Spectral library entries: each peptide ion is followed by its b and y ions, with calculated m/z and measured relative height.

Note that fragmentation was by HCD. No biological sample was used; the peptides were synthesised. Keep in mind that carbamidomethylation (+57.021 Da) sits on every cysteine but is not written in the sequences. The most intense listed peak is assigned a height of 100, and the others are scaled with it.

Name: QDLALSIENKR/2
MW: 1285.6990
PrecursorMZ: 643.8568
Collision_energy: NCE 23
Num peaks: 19
175.119 13 y_1
244.093 31 b_2
303.214 3 y_2
357.177 41 b_3
417.257 15 y_3
428.214 38 b_4
430.253 8 y_7²⁺
465.772 10 y_8²⁺
522.314 82 y_9²⁺
541.298 15 b_5
546.299 23 y_4
579.828 13 y_10²⁺
628.330 8 b_6
659.383 23 y_5
746.416 100 y_6
859.500 59 y_7
930.537 46 y_8
1043.621 21 y_9
1112.595 5 b_10

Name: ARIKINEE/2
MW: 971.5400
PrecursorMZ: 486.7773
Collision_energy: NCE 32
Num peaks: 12
148.060 46 y_1
228.146 36 b_2
277.103 10 y_2
291.708 13 b_5²⁺
341.230 38 b_3
348.729 16 b_6²⁺
391.146 19 y_3
413.251 53 b_7²⁺
469.325 100 b_4
582.409 90 b_5
696.452 77 b_6
825.494 26 b_7

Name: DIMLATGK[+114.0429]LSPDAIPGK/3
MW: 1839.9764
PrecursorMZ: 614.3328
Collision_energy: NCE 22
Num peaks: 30
147.113 7 y_1
229.118 54 b_2
301.187 62 y_3
349.198 30 y_7²⁺
360.159 37 b_3
392.714 13 y_8²⁺
414.271 3 y_4
449.256 2 y_9²⁺
472.747 2 b_8²⁺
473.243 16 b_4
485.308 4 y_5
529.289 5 b_9²⁺
544.280 15 b_5
570.325 7 y_10²⁺
572.805 4 b_10²⁺
598.835 22 y_11²⁺
600.335 9 y_6
621.332 2 b_11²⁺
645.328 9 b_6
649.359 35 y_12²⁺
684.878 74 y_13²⁺
697.388 47 y_7
702.349 2 b_7
741.420 56 y_14²⁺
784.420 28 y_8
806.940 100 y_15²⁺
897.504 11 y_9
944.487 5 b_8
1057.571 7 b_9
1144.603 4 b_10

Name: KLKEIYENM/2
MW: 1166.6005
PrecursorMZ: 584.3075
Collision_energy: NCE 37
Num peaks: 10
150.058 100 y_1
242.186 30 b_2
264.101 70 y_2
370.281 18 b_3
499.324 18 b_4
520.260 100 y_8²⁺
612.408 61 b_5
775.471 39 b_6
904.514 33 b_7
1018.557 12 b_8

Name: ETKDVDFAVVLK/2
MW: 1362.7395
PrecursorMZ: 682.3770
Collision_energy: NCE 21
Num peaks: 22
147.113 14 y_1
231.098 3 b_2
260.197 25 y_2
359.193 4 b_3
359.265 12 y_3
458.334 4 y_4
474.219 9 b_4
503.248 2 b_9²⁺
529.371 3 y_5
552.782 7 b_10²⁺
567.332 73 y_10²⁺
573.288 11 b_5
617.856 100 y_11²⁺
676.439 30 y_6
688.315 19 b_6
791.466 36 y_7
890.535 17 y_8
906.420 3 b_8
1005.562 59 y_9
1104.557 13 b_10
1133.656 4 y_10
1217.641 10 b_11

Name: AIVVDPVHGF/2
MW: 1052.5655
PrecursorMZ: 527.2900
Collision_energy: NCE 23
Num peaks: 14
166.086 6 y_1
185.128 75 b_2
284.197 54 b_3
360.167 7 y_3
383.265 12 b_4
385.695 1 y_7²⁺
435.229 50 y_8²⁺
444.751 2 b_9²⁺
491.771 4 y_9²⁺
498.292 6 b_5
556.288 33 y_5
671.315 68 y_6
770.383 85 y_7
869.452 100 y_8

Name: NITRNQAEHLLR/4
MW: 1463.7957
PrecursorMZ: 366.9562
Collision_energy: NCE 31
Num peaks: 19
175.119 45 y_1
201.147 6 y_3²⁺
228.134 4 b_2
269.677 68 y_4²⁺
288.203 57 y_2
334.198 16 y_5²⁺
369.716 16 y_6²⁺
379.548 21 y_9³⁺
401.287 94 y_3
413.230 100 y_10³⁺
430.902 1 b_11³⁺
450.925 6 y_11³⁺
485.283 2 b_4
490.767 2 y_8²⁺
538.346 55 y_4
568.818 2 y_9²⁺
619.342 10 y_10²⁺
667.389 20 y_5
738.426 6 y_6